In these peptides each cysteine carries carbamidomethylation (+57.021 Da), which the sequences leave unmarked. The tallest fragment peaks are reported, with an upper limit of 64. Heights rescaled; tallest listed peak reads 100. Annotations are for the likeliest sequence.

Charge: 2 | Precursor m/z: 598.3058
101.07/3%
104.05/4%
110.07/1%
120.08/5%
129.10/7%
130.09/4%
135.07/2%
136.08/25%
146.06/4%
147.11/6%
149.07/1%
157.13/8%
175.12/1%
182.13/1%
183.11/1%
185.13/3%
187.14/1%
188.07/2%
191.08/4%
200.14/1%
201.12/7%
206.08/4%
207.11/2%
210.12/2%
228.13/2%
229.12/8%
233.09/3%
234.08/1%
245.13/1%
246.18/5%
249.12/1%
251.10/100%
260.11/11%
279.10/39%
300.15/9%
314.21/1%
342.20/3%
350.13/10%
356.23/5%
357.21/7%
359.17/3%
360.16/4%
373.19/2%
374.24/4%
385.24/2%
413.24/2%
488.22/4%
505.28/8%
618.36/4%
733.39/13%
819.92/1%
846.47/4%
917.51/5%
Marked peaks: 101.07 is imm. Q | 104.05 is imm. M | 129.10 is y1-H2O | 130.09 is y1-NH3 | 136.08 is imm. Y | 147.11 is y1 | 157.13 is internal-AI-CO | 185.13 is internal-AI | 200.14 is internal-QV-CO | 201.12 is internal-ID-CO | 228.13 is internal-QV | 229.12 is internal-ID | 245.13 is internal-IM | 246.18 is y2 | 251.10 is a2 | 260.11 is internal-MQ | 279.10 is b2 | 300.15 is internal-AID | 342.20 is internal-IDI | 350.13 is b3 | 356.23 is y3-H2O | 357.21 is y3-NH3 | 359.17 is internal-MQV | 360.16 is internal-DIM | 373.19 is internal-IMQ | 374.24 is y3 | 488.22 is internal-DIMQ | 505.28 is y4 | 618.36 is y5 | 733.39 is y6 | 846.47 is y7 | 917.51 is y8
Sequences that fit:
* DYAIDIMQVK | 99%
Mods: none
Molecular formula: C53H86N12O17S
Mass error: +1.3 ppm
Matched intensity: 88%
Bond coverage: 8 of 9
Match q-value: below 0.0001
Observed mass: 1194.597 Da

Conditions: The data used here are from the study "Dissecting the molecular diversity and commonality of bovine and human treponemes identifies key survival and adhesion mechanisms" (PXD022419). Peptides were generated by digestion with trypsin. The spectra were recorded on Q Exactive.